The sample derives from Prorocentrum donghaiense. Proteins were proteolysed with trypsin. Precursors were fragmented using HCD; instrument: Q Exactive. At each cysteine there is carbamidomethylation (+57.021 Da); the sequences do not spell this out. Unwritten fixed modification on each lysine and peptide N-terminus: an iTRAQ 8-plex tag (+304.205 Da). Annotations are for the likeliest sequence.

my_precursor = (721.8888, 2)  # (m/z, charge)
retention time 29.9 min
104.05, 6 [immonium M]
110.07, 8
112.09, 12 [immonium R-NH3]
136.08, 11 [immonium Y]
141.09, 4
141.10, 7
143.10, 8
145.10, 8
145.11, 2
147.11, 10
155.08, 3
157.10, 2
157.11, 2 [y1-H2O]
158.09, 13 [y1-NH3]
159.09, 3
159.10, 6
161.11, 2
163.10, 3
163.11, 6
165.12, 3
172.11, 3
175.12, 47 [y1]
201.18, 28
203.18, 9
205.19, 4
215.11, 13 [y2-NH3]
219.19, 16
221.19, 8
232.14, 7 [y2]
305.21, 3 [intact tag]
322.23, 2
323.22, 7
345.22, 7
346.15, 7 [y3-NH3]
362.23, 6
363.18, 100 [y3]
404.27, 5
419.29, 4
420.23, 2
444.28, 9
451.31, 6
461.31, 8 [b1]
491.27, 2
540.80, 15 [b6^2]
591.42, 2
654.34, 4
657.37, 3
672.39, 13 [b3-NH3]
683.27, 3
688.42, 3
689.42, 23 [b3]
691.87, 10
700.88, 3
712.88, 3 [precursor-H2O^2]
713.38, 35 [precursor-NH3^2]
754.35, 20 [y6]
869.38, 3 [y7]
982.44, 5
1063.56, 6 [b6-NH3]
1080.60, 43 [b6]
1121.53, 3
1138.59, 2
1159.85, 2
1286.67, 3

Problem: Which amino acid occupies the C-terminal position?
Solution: R, that is, arginine.

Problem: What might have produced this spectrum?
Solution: RIDLYDMGR
Match probability: 98%

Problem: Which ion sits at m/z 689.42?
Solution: m/z 689.42: b3, the first 3 residues (RID), charge 1+.

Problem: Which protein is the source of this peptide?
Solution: AAA+ ATPase domain-containing protein (PCOR1329_LOCUS67048, A0ABN9WG62, Prorocentrum cordatum), residues 125 to 133.

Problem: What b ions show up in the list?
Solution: b1, b3 and b6.